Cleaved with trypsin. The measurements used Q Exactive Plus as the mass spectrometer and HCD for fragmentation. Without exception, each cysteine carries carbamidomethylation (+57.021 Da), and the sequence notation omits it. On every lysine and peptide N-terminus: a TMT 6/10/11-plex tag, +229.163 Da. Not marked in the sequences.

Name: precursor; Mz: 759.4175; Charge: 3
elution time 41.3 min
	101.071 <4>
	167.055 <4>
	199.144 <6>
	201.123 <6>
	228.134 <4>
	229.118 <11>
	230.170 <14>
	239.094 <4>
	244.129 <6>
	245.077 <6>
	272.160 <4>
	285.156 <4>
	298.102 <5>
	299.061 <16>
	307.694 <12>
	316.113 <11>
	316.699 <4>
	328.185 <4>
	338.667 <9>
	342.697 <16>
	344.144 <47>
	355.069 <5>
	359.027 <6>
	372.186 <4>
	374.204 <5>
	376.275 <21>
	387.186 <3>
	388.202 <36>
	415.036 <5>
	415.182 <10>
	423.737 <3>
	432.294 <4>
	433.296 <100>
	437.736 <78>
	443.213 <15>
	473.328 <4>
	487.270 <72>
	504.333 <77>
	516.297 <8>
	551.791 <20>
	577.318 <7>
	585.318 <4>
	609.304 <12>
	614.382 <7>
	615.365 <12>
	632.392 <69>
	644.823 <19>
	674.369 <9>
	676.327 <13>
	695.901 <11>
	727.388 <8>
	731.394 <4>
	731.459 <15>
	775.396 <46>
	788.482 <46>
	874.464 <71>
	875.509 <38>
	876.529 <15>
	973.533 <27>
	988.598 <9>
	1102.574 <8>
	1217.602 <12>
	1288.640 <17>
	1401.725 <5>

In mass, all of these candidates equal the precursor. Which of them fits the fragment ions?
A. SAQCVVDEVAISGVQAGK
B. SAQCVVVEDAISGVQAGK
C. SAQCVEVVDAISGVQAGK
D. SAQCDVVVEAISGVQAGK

It's B: SAQCVVVEDAISGVQAGK. How many b and y ions match? 16 for A, 18 for B, 16 for C and 14 for D.

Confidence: firm, 99%
Explained peaks: 101.071 is Imm-Q; 199.144 is internal VV; 201.123 is internal IS; 228.134 is internal VQ; 229.118 is internal VE; 230.170 is intact tag; 244.129 is internal SGV; 245.077 is internal ED; 272.160 is internal AIS; 285.156 is internal GVQ; 298.102 is internal EDA-H2O; 316.113 is internal EDA; 316.699 is y4^2; 328.185 is internal VVE; 344.144 is internal VED; 372.186 is internal SGVQ; 376.275 is y1; 387.186 is internal DAIS; 415.182 is internal VEDA; 433.296 is y2; 443.213 is internal VVED; 504.333 is y3; 516.297 is b3; 614.382 is y4-H2O; 615.365 is y4-NH3; 632.392 is y4; 676.327 is b4; 731.459 is y5; 775.396 is b5; 788.482 is y6; 874.464 is b6; 875.509 is y7; 973.533 is b7; 988.598 is y8; 1102.574 is b8; 1217.602 is b9; 1288.640 is b10; 1401.725 is b11